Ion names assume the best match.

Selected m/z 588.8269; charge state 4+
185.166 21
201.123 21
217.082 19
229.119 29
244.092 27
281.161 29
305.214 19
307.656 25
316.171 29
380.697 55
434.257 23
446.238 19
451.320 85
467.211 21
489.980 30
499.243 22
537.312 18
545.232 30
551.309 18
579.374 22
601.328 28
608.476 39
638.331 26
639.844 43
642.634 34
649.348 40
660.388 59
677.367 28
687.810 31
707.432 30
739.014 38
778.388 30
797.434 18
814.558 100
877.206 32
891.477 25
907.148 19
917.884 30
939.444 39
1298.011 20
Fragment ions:
451.320 → y1 +K[+304.2071]
579.374 → y2 +Q
707.432 → y3 +Q
434.257 → b1 +[+304.2071]-E
649.348 → b3 +QS
778.388 → b4 +E
891.477 → b5 +L
305.214 → whole tag
Best match: [+304.2071]-EQSELVDLAENIQQK[+304.2071]
Reliability: 0.99
PTMs: a TMTpro tag on the N-terminus and a TMTpro tag on K15; Formula: C89[13C]14H172N22[15N]4O35; Precursor error: -1.9 ppm; Explained intensity: 22%; Backbone bonds with an ion: 7 of 14; Taxon: Homo sapiens

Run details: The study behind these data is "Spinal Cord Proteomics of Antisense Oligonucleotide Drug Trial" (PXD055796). Species sampled: Homo sapiens. Experimental condition: run type: fraction series; material: spinal cord tissue; extract: high-pH reversed-phase peptide fraction; fraction: 58. Protease: trypsin. Data were collected with HCD fragmentation on Orbitrap Astral.